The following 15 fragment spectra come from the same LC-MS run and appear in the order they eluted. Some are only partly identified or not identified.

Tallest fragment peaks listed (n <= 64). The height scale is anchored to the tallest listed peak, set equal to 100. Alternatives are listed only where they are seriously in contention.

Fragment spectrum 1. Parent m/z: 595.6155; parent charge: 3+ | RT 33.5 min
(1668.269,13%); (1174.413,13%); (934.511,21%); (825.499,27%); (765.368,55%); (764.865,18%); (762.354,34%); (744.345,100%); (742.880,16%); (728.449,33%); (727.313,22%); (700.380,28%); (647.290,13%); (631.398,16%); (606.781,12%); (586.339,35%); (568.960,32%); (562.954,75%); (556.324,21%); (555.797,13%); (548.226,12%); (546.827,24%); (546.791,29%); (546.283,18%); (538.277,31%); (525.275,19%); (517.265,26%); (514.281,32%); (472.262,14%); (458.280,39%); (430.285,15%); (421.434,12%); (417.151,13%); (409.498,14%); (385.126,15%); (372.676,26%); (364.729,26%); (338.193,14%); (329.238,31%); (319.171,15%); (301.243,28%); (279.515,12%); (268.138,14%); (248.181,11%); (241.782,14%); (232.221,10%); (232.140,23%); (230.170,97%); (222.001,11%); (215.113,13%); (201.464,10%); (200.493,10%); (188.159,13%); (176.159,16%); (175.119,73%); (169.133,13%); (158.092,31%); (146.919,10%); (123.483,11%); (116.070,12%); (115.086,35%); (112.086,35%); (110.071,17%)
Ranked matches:
* [TMT6plex]-VEQNSRPVS[Phospho]C[Carbamidomethyl]SGR, medium
* [TMT6plex]-VEQNSRPVSC[Carbamidomethyl]S[Phospho]GR, very low
Same sequence; the site is what is uncertain.
Peaks accounted for, assuming the first: 744.35 y7-H3PO4; 230.17 tag ion; 562.95 precursor-H3PO4³⁺; 175.12 y1; 458.28 b2; 586.34 b3; 112.09 immonium R-NH3; 329.24 b1; 158.09 y1-NH3; 301.24 a1; 700.38 b4; 372.68 y7-H3PO4²⁺; 232.14 y2; 319.17 y3; 430.29 a2; 472.26 b6²⁺; 647.29 y6-H3PO4; 215.11 y2-NH3; 548.23 y5-H3PO4

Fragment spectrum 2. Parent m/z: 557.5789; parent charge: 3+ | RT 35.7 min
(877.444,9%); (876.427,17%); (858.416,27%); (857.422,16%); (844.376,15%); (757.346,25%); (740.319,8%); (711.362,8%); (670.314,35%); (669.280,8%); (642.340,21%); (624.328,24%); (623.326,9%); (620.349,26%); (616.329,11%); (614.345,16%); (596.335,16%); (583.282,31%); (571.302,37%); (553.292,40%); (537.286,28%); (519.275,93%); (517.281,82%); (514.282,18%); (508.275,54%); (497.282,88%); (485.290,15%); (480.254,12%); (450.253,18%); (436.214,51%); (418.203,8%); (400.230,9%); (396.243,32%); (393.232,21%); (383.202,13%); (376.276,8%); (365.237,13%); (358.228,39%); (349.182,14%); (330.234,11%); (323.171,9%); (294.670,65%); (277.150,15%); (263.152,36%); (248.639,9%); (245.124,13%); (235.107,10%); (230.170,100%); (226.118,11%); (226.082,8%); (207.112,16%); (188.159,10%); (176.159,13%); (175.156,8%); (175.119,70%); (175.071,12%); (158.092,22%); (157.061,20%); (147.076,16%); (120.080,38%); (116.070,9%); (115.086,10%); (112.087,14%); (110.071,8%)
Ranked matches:
* [TMT6plex]-QS[Phospho]SGASSSSFSSSR, medium
* [TMT6plex]-QSS[Phospho]GASSSSFSSSR, very low
Same sequence; the site is what is uncertain.
Peaks accounted for, assuming the first: 230.17 tag ion; 175.12 y1; 436.21 y4; 358.23 b1; 120.08 immonium F; 571.30 b4-H3PO4; 670.31 y6; 583.28 y5; 757.35 y7; 158.09 y1-NH3; 642.34 b5-H3PO4; 514.28 b3-H3PO4; 844.38 y8; 349.18 y3; 112.09 immonium R-NH3; 245.12 y2-NH3; 330.23 a1; 669.28 b4; 740.32 b5; 418.20 y4-H2O

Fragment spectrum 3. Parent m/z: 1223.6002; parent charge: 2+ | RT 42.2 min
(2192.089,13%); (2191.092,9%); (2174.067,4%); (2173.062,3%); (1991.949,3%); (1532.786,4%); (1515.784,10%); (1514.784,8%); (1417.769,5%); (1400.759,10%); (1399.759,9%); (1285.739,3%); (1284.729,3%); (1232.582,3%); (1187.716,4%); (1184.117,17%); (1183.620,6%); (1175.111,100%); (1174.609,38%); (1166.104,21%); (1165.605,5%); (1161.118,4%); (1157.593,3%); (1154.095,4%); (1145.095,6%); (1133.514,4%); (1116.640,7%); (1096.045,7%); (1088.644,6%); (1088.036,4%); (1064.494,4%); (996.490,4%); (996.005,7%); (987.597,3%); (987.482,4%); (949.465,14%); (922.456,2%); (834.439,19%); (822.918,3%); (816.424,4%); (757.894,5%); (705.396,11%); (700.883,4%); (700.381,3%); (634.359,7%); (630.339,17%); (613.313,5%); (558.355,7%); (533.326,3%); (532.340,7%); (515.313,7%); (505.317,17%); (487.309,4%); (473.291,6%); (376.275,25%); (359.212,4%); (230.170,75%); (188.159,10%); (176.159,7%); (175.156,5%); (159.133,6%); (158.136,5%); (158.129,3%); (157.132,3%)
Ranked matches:
* [TMT6plex]-ERDK[TMT6plex]EVS[Phospho]DDEAEEK[TMT6plex], high
Peaks accounted for: 1175.11 precursor-H3PO4²⁺ iso1; 230.17 tag ion; 1174.61 precursor-H3PO4²⁺; 376.28 y1; 834.44 y5; 505.32 y2; 630.34 b3; 949.47 y6; 705.40 y4; 1400.76 b8-H3PO4 iso1; 1515.78 b9-H3PO4 iso1; 1399.76 b8-H3PO4; 1514.78 b9-H3PO4; 515.31 b2; 634.36 y3; 1116.64 b5; 1088.64 a5; 613.31 b3-NH3; 757.89 b9-H3PO4²⁺; 816.42 y5-H2O; 359.21 b1; 487.31 y2-H2O; 1133.51 y8-H3PO4; 700.88 b8-H3PO4²⁺ iso1; 1064.49 y7; 700.38 b8-H3PO4²⁺; 1232.58 y9-H3PO4; 1285.74 b7-H3PO4 iso1; 1284.73 b7-H3PO4; 987.60 b4; 922.46 b12-H3PO4²⁺

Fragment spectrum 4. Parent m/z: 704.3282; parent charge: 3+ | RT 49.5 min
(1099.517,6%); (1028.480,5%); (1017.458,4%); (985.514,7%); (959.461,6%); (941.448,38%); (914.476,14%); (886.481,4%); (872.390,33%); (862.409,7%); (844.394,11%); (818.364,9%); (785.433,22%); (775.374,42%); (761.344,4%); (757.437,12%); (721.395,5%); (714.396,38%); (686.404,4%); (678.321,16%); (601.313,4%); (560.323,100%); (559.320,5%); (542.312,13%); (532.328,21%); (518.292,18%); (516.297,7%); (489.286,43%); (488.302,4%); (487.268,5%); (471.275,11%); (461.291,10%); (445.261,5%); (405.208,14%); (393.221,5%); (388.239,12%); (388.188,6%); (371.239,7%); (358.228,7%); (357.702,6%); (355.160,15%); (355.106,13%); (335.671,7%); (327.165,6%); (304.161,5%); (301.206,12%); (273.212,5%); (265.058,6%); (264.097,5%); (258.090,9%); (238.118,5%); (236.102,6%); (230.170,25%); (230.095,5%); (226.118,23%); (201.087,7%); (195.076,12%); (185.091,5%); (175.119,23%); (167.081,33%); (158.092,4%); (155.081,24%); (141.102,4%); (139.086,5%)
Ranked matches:
* [TMT6plex]-ASTAPGAEAS[Phospho]PSPC[Carbamidomethyl]ITER, medium
* [TMT6plex]-ASTAPGAEASPS[Phospho]PC[Carbamidomethyl]ITER, very low
Same sequence; the site is what is uncertain.
Peaks accounted for, assuming the first: 560.32 b4; 489.29 b3; 775.37 y6; 941.45 y8-H2O; 714.40 b6; 167.08 PS-H2O internal; 230.17 tag ion; 155.08 PG internal; 175.12 y1; 226.12 APG internal; 785.43 b7; 532.33 a4; 518.29 y4; 678.32 y5; 355.16 PGAE internal; 914.48 b8; 405.21 y3; 542.31 b4-H2O; 757.44 a7; 301.21 b1; 388.24 b2; 471.28 b3-H2O; 844.39 y7-H2O; 461.29 a3; 258.09 PC[Carbamidomethyl] internal; 985.51 b9; 862.41 y7; 201.09 AE internal; 265.06 S[Phospho]P internal; 1099.52 y10-H3PO4; 388.19 y6²⁺; 959.46 y8; 327.17 TAPG internal; 1028.48 y9-H3PO4; 185.09 PS internal; 304.16 y2; 273.21 a1; 230.10 PC[Carbamidomethyl]-CO internal; 686.40 a6; 886.48 a8; 158.09 y1-NH3

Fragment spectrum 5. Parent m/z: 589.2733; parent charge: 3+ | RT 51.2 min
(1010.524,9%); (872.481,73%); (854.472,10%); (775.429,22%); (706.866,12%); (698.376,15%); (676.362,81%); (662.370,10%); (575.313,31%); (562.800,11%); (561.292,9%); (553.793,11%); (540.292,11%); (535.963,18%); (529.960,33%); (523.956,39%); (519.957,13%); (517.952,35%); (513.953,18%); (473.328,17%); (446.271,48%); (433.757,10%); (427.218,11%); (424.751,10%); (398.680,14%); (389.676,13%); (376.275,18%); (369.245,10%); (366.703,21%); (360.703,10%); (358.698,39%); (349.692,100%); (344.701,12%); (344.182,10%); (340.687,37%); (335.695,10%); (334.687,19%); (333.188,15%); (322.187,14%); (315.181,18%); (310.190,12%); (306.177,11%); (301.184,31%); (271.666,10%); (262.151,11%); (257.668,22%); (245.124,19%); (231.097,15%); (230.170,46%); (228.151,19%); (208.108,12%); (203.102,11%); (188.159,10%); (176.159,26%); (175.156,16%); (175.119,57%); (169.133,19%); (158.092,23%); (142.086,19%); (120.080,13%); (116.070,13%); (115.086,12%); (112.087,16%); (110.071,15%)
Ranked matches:
* [TMT6plex]-S[Phospho]RSSS[Phospho]PVTELASR, fairly high
* [TMT6plex]-SRS[Phospho]SS[Phospho]PVTELASR, very low
Same sequence; the site is what is uncertain.
Peaks accounted for, assuming the first: 676.36 y6; 872.48 y8; 175.12 y1; 446.27 y4; 230.17 tag ion; 575.31 y5; 158.09 y1-NH3; 775.43 y7; 245.12 y2-NH3; 228.15 b2-H3PO4²⁺; 112.09 immonium R-NH3; 333.19 y3; 398.68 b5-H3PO4²⁺; 427.22 PVTE internal; 262.15 y2; 854.47 y8-H2O; 344.18 TEL internal; 271.67 b3-H3PO4²⁺

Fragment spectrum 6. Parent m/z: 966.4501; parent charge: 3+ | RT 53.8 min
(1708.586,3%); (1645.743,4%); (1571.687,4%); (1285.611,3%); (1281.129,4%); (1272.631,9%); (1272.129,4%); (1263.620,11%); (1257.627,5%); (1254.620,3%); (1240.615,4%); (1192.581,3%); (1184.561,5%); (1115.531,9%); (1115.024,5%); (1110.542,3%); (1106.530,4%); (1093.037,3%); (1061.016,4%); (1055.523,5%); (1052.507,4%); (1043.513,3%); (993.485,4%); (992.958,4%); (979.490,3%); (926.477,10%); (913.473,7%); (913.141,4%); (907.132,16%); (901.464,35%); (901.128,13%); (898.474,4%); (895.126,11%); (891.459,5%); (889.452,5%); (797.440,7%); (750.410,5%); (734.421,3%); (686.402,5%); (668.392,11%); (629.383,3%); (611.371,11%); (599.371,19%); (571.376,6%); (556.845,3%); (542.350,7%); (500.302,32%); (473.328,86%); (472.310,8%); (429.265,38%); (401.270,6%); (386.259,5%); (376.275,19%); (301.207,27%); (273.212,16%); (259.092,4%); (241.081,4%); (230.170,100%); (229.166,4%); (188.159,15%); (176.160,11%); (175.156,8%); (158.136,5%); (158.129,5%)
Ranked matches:
* [TMT6plex]-AQAVS[Phospho]EEEEEEEGK[TMT6plex]SSS[Phospho]PK[TMT6plex], fairly high
* [TMT6plex]-AQAVS[Phospho]EEEEEEEGK[TMT6plex]SS[Phospho]SPK[TMT6plex], very low
Same sequence; the site is what is uncertain.
Peaks accounted for, assuming the first: 230.17 tag ion; 473.33 y2; 429.27 b2; 500.30 b3; 301.21 b1; 599.37 b4; 376.28 y1; 273.21 a1; 668.39 b5-H3PO4; 926.48 b7-H3PO4; 472.31 a3; 797.44 b6-H3PO4; 542.35 y3-H3PO4; 571.38 a4; 401.27 a2; 1055.52 b8-H3PO4; 1184.56 b9-H3PO4; 993.49 b14-H3PO4²⁺; 259.09 EE internal; 241.08 EE-H2O internal; 1571.69 b12-H3PO4; 992.96 y13-H2O²⁺; 629.38 y4-H3PO4

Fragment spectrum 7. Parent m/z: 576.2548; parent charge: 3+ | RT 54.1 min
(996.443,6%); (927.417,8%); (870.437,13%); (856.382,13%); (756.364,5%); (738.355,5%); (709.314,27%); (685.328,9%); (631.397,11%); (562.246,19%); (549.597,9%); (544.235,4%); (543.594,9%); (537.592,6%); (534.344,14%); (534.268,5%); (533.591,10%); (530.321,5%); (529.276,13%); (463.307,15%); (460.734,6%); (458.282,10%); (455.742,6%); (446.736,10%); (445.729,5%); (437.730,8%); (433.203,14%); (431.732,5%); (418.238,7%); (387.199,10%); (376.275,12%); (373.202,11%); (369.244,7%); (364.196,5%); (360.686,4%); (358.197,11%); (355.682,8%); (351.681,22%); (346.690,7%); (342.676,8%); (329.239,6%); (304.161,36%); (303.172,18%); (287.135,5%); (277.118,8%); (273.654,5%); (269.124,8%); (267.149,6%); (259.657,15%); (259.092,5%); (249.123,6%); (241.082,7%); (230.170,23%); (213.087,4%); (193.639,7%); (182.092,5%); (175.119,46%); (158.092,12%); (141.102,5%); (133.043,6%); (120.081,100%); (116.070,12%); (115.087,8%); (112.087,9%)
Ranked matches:
* [TMT6plex]-RC[Carbamidomethyl]SS[Phospho]AFFEEER, fairly high
* [TMT6plex]-RC[Carbamidomethyl]S[Phospho]SAFFEEER, very low
Same sequence; the site is what is uncertain.
Peaks accounted for, assuming the first: 120.08 immonium F; 175.12 y1; 304.16 y2; 709.31 y5; 230.17 tag ion; 351.68 b4-H3PO4²⁺; 562.25 y4; 433.20 y3; 529.28 b2-NH3; 856.38 y6; 158.09 y1-NH3; 387.20 b5-H3PO4²⁺; 543.59 precursor-H3PO4³⁺; 112.09 immonium R-NH3; 927.42 y7; 277.12 FE internal; 193.64 b1²⁺; 241.08 EE-H2O internal; 460.73 b6-H3PO4²⁺; 133.04 immonium C(cam); 249.12 FE-CO internal; 996.44 y8-H3PO4; 534.27 b7-H3PO4²⁺; 287.14 y2-NH3; 259.09 EE internal; 273.65 b2²⁺; 544.24 y4-H2O

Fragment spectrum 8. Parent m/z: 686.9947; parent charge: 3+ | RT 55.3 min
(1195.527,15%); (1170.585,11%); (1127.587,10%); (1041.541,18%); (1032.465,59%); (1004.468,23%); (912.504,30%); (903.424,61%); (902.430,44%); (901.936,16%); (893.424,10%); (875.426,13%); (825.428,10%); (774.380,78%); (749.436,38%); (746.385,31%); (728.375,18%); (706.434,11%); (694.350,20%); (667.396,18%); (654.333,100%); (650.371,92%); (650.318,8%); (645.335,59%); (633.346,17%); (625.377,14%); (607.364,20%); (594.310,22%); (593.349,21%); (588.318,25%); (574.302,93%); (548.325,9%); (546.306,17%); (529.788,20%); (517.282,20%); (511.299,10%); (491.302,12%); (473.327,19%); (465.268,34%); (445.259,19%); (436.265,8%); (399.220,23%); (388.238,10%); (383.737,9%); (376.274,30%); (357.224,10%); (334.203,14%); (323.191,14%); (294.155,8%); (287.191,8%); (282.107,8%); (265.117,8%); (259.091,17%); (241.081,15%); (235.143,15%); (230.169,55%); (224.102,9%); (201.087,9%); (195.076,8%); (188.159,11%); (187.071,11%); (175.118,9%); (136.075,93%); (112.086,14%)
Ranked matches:
* [TMT6plex]-GTGEAEEEYVGPRLS[Phospho]R, high
Peaks accounted for: 654.33 precursor-H3PO4³⁺; 574.30 b4; 136.08 immonium Y; 774.38 b6; 903.42 b7; 645.34 b5; 1032.47 b8; 230.17 tag ion; 465.27 y8-H3PO4²⁺; 746.39 a6; 1004.47 a8; 594.31 y10-H3PO4²⁺; 529.79 y9-H3PO4²⁺; 694.35 y12-H3PO4²⁺; 445.26 b3; 667.40 y6-H3PO4; 546.31 a4; 259.09 EE internal; 241.08 EE-H2O internal; 1195.53 b9; 112.09 immonium R-NH3; 334.20 y6-H3PO4²⁺; 875.43 a7; 187.07 GE internal; 388.24 b2; 357.22 y3-H3PO4; 201.09 EA internal; 175.12 y1; 383.74 y7-H3PO4²⁺; 287.19 b1

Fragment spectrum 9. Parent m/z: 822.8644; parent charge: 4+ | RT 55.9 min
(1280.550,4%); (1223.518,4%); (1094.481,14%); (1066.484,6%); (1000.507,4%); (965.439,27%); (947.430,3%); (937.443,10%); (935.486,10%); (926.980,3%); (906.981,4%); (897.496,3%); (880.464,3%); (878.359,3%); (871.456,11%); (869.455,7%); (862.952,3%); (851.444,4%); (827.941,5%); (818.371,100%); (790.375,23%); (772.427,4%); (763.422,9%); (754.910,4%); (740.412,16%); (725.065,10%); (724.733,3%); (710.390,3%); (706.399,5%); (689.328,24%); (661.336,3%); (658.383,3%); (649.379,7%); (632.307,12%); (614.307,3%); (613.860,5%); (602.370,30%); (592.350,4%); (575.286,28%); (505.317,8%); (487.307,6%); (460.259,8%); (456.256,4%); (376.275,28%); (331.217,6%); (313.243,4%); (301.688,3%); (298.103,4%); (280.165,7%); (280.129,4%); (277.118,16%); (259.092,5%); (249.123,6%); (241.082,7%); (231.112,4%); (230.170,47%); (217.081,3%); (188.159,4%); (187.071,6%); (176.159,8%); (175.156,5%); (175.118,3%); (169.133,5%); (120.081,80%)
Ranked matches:
* [TMT6plex]-TEDGGEFEEGAS[Phospho]ENNAK[TMT6plex]ESS[Phospho]PEK[TMT6plex], medium
* [TMT6plex]-TEDGGEFEEGAS[Phospho]ENNAK[TMT6plex]ES[Phospho]SPEK[TMT6plex], very low
Same sequence; the site is what is uncertain.
Peaks accounted for, assuming the first: 818.37 b6; 120.08 immonium F; 230.17 tag ion; 602.37 y3; 575.29 b3; 376.28 y1; 965.44 b7; 689.33 b5; 790.38 a6; 277.12 EF internal; 1094.48 b8; 632.31 b4; 937.44 a7; 505.32 y2; 460.26 b2; 241.08 EE-H2O internal; 187.07 GE internal; 487.31 y2-H2O; 249.12 EF-CO internal; 1066.48 a8; 331.22 b1; 259.09 EE internal; 1223.52 b9; 1280.55 b10; 772.43 y10-H3PO4²⁺; 217.08 ES internal; 301.69 y3²⁺; 658.38 y8-H3PO4²⁺; 947.43 b7-H2O; 661.34 a5

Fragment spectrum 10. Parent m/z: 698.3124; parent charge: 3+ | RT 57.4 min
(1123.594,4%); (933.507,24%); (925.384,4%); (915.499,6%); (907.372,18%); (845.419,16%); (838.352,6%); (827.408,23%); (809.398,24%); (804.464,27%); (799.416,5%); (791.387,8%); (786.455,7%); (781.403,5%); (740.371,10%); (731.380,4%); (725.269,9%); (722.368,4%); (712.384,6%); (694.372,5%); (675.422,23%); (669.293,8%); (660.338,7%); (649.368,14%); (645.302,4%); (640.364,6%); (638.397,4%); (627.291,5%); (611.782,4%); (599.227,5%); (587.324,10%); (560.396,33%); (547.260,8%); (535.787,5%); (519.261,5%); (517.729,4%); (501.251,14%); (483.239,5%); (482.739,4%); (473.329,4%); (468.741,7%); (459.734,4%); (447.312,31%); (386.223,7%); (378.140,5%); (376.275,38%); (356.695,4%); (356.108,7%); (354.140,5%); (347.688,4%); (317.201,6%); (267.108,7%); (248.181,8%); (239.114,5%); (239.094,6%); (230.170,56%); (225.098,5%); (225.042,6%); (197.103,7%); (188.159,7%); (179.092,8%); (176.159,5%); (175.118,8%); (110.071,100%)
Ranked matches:
* [TMT6plex]-SS[Phospho]DGS[Phospho]LSHEEDLAK[TMT6plex], low
* [TMT6plex]-SS[Phospho]DGSLS[Phospho]HEEDLAK[TMT6plex], low
Same sequence; the site is what is uncertain.
Peaks accounted for, assuming the first: 110.07 immonium H; 230.17 tag ion; 376.28 y1; 560.40 y3; 447.31 y2; 804.46 y5; 933.51 y6; 675.42 y4; 501.25 b3-H3PO4; 725.27 b5-H3PO4; 197.10 SH-CO internal; 786.46 y5-H2O; 267.11 HE internal; 386.22 b2-H3PO4; 838.35 b6-H3PO4; 915.50 y6-H2O; 317.20 b1; 535.79 y7²⁺; 239.11 HE-CO internal; 599.23 b3; 225.10 SH internal; 354.14 SHE internal; 925.38 b7-H3PO4

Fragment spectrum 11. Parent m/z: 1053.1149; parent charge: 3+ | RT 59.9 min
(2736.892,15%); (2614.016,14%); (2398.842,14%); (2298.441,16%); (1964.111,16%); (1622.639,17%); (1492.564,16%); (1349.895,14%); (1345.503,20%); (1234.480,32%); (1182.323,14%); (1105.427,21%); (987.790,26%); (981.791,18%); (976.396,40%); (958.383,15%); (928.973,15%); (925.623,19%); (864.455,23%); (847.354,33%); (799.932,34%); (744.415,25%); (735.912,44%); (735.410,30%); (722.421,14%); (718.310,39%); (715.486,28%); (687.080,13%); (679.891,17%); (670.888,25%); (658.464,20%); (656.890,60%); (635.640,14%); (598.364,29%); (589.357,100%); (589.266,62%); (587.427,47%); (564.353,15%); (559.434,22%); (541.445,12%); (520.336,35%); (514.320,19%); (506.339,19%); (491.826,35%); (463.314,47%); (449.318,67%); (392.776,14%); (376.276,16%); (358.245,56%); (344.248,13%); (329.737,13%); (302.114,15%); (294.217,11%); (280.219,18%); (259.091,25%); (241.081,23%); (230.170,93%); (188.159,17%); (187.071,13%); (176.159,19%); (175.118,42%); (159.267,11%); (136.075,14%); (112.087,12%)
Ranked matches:
* [TMT6plex]-K[TMT6plex]AGPLGGSS[Phospho]Y[Phospho]EEEEEEEEGGGGGER, low
* [TMT6plex]-K[TMT6plex]AGPLGGS[Phospho]SY[Phospho]EEEEEEEEGGGGGER, low
* [TMT6plex]-K[TMT6plex]AGPLGGS[Phospho]S[Phospho]YEEEEEEEEGGGGGER, very low
Same sequence; the site is what is uncertain.
Peaks accounted for, assuming the first: 230.17 tag ion; 589.27 y7; 358.25 b3²⁺; 463.31 b5²⁺; 587.43 b1; 175.12 y1; 976.40 y10; 718.31 y8; 491.83 b6²⁺; 520.34 b7²⁺; 847.35 y9; 1234.48 y12; 598.36 b9-H3PO4²⁺; 715.49 b3; 259.09 EE internal; 241.08 EE-H2O internal; 559.43 a1; 658.46 b2; 1345.50 y13-H2O; 925.62 b5; 1492.56 y14; 958.38 y10-H2O; 136.08 immonium Y; 187.07 EG internal; 329.74 b2²⁺; 112.09 immonium R-NH3; 294.22 b1²⁺

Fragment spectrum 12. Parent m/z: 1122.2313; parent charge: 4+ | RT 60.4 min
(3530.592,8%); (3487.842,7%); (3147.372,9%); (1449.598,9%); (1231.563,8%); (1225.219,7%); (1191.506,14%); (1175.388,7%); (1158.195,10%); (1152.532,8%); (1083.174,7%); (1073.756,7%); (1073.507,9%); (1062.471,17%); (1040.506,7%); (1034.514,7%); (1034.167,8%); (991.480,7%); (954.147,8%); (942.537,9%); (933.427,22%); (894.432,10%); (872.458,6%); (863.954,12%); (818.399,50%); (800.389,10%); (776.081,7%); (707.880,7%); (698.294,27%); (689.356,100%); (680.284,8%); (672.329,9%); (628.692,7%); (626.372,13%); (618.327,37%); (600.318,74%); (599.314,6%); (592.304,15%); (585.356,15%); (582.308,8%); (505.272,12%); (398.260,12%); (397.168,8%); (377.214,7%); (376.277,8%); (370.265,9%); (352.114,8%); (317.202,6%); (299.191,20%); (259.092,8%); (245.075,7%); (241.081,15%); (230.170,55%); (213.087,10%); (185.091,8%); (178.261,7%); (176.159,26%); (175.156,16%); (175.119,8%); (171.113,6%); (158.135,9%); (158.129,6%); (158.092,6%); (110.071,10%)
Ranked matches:
* [TMT6plex]-S[Phospho]VSDPVEDK[TMT6plex]K[TMT6plex]EQES[Phospho]DEEEEEEEEDEPSGATTR, medium
* [TMT6plex]-SVS[Phospho]DPVEDK[TMT6plex]K[TMT6plex]EQES[Phospho]DEEEEEEEEDEPSGATTR, very low
Same sequence; the site is what is uncertain.
Peaks accounted for, assuming the first: 689.36 y7; 600.32 b4-H3PO4; 230.17 tag ion; 818.40 y8; 698.29 b4; 933.43 y9; 1062.47 y10; 241.08 EE-H2O internal; 592.30 y6; 1191.51 y11; 398.26 b2-H3PO4; 505.27 y5; 213.09 DP internal; 800.39 y8-H2O; 942.54 b11-H3PO4²⁺; 1449.60 y13; 672.33 y7-NH3; 680.28 b4-H2O; 175.12 y1; 185.09 PS internal; 259.09 EE internal; 397.17 b1; 245.08 ED internal; 377.21 y3; 1040.51 b8-H3PO4; 158.09 y1-NH3

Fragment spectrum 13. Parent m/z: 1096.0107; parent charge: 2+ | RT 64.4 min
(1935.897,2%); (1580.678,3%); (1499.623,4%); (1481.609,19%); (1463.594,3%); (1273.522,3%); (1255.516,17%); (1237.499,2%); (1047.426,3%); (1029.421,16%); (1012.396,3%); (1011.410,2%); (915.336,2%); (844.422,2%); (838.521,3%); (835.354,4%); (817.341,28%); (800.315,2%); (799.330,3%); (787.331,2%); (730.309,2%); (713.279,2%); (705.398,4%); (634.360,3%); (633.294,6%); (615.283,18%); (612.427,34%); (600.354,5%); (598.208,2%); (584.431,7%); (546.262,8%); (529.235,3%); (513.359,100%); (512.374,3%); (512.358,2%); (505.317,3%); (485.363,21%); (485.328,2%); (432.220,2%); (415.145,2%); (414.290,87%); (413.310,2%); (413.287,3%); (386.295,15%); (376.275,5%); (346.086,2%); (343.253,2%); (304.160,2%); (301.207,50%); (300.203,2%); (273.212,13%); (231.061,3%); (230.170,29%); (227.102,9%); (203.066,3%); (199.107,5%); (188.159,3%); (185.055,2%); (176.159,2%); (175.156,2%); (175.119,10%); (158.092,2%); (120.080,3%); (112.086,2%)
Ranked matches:
* [TMT6plex]-ALVVPEPEPDSDS[Phospho]NQER, low
* [TMT6plex]-ALVVPEPEPDS[Phospho]DSNQER, low
Same sequence; the site is what is uncertain.
Peaks accounted for, assuming the first: 513.36 b3; 414.29 b2; 301.21 b1; 612.43 b4; 230.17 tag ion; 817.34 y7-H3PO4; 485.36 a3; 1481.61 y13-H3PO4; 615.28 y5-H3PO4; 1255.52 y11-H3PO4; 1029.42 y9-H3PO4; 386.30 a2; 273.21 a1; 175.12 y1; 227.10 PE internal; 546.26 y4; 584.43 a4; 199.11 PE-CO internal; 838.52 b6; 1580.68 y14-H3PO4; 203.07 DS internal; 529.24 y4-NH3; 185.06 DS-H2O internal; 415.15 PDSD internal; 730.31 y6-H3PO4; 304.16 y2; 112.09 immonium R-NH3; 432.22 y3; 158.09 y1-NH3

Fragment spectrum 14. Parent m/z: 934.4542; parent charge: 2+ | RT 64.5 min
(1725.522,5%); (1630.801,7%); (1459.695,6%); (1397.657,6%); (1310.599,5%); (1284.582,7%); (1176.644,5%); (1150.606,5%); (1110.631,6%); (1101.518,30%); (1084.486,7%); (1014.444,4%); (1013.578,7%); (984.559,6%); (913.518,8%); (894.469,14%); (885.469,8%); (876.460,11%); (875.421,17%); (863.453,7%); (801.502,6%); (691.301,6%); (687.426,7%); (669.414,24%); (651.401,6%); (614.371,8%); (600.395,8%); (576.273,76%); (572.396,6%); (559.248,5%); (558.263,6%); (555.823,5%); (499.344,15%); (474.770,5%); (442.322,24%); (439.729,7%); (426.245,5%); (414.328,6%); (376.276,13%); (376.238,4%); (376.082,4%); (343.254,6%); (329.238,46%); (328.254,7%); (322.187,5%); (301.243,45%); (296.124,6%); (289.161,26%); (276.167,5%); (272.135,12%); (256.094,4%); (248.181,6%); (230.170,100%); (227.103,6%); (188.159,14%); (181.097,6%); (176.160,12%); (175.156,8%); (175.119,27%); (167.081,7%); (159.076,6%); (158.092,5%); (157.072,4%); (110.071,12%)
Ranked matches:
* [TMT6plex]-VLGTS[Phospho]PEAIDSAENR, high
Peaks accounted for: 230.17 tag ion; 576.27 y5; 329.24 b1; 301.24 a1; 1101.52 y10; 175.12 y1; 289.16 y2; 442.32 b2; 669.41 b5-H3PO4; 875.42 y8; 499.34 b3; 272.14 y2-NH3; 885.47 precursor-H3PO4²⁺; 600.40 b4; 1084.49 y10-NH3; 159.08 GT internal; 227.10 PE internal; 414.33 a2; 691.30 y6; 558.26 y5-H2O; 572.40 a4; 158.09 y1-NH3; 559.25 y5-NH3

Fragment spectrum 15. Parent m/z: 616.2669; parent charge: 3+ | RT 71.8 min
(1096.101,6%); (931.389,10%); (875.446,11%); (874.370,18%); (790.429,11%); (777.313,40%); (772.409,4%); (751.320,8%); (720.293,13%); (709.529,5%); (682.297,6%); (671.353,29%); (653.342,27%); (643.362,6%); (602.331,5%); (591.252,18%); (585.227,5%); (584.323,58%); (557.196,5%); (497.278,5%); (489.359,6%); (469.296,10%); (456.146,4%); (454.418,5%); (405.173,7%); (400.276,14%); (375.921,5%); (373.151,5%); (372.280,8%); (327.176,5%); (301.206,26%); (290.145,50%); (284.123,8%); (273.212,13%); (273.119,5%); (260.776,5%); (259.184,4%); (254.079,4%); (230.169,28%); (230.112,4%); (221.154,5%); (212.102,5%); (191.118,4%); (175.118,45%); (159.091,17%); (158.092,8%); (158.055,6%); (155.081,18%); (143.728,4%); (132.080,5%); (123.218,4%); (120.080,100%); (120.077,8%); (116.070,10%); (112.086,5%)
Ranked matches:
* [TMT6plex]-AVS[Phospho]DSFGPGEWDDR, fairly high
Peaks accounted for: 120.08 immonium F; 584.32 b4-H3PO4; 290.15 y2; 175.12 y1; 777.31 y6; 671.35 b5-H3PO4; 230.17 tag ion; 301.21 b1; 155.08 GP internal; 591.25 y4; 874.37 y7; 159.09 immonium W; 400.28 b2; 273.21 a1; 720.29 y5; 875.45 b7-H3PO4; 931.39 y8; 469.30 b3-H3PO4; 284.12 PGE internal; 751.32 b5-H2O; 158.09 y1-NH3; 372.28 a2; 405.17 y3; 682.30 b4; 585.23 PGEWD internal; 212.10 GPG internal; 112.09 immonium R-NH3; 273.12 y2-NH3; 373.15 GEW internal

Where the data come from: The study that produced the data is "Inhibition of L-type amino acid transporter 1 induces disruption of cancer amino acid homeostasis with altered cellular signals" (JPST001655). Source species: Homo sapiens. The sample: material: biliary tract cancer cells; strain: KKU-100; time: 30 min; extract: Fe(III)-IMAC phosphopeptide enrichment. The proteins underwent trypsin digestion. The data come from Q Exactive.